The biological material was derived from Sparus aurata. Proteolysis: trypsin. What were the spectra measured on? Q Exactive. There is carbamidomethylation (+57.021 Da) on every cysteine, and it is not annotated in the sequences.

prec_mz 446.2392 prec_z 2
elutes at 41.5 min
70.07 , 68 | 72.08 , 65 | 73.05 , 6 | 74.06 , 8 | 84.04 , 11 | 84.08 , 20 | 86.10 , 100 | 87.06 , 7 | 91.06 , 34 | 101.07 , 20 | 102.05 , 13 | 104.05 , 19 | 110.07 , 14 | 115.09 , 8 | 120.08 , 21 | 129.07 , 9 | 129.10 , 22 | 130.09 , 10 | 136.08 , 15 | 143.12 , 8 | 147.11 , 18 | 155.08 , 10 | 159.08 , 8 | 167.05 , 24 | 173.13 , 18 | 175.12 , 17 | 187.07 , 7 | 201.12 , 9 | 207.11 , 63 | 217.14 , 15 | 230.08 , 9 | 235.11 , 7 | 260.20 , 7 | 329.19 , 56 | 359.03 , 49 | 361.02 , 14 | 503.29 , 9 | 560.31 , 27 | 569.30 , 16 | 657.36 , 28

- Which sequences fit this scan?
  1. SFPGSLQR	0.98

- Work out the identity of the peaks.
  70.07 = immonium P, 84.04 = immonium Q-17, 86.10 = immonium L/I, 101.07 = immonium Q, 120.08 = immonium F, 155.08 = int(PG), 173.13 = int(SL-28), 175.12 = y1, 201.12 = int(SL), 207.11 = a2, 235.11 = b2, 329.19 = y6^2, 503.29 = y4, 560.31 = y5, 657.36 = y6

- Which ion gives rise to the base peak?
  m/z 86.10 is assigned as immonium L/I, that is, the immonium ion of leucine or isoleucine.

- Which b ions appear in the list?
  b2.